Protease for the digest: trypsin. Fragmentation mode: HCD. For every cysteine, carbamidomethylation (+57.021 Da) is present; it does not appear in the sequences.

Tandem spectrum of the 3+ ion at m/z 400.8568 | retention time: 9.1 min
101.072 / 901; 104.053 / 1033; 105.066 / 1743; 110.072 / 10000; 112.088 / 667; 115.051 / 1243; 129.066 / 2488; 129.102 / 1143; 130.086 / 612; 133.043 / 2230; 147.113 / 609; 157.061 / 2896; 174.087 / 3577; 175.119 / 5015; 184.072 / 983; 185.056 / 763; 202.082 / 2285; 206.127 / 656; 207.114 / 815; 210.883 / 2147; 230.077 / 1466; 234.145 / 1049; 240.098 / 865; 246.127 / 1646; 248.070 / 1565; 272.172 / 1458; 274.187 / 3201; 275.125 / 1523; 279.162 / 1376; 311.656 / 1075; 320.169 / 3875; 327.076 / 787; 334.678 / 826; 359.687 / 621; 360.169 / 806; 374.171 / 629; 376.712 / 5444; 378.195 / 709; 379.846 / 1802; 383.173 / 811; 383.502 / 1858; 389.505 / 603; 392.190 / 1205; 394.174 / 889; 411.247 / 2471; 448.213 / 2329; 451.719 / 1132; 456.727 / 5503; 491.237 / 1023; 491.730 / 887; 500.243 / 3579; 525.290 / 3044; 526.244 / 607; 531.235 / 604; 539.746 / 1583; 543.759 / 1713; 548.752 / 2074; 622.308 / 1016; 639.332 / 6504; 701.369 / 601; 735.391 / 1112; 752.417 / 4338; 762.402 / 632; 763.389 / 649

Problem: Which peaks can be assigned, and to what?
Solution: y1+ +R 175.119, y2+ +V 274.187, y3+ +H 411.247, y3++ 206.127, y4+ +N 525.290, y5+ +N 639.332, y5++ 320.169, y6+ +L 752.417, y6++ 376.712, y7++ +C 456.727, y8++ +S 500.243, y9++ +S 543.759, b2+ +NS 202.082, y5-NH3+ 622.308, y5-NH3++ 311.656, y6-NH3+ 735.391, y7-NH3++ 448.213, y8-H2O++ 491.237, y8-NH3++ 491.730, b2-H2O+ 184.072, b2-NH3+ 185.056, a2+ 174.087, internal-SC 248.070, Imm-H 110.072, Imm-R-NH3 112.088, Imm-C(cam) 133.043

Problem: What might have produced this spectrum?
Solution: NSSCLNNHVR
Estimated confidence: 99%

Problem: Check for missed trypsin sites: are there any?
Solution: Missed sites: 0.

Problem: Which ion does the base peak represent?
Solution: m/z 110.072 represents Imm-H, namely the immonium ion of histidine.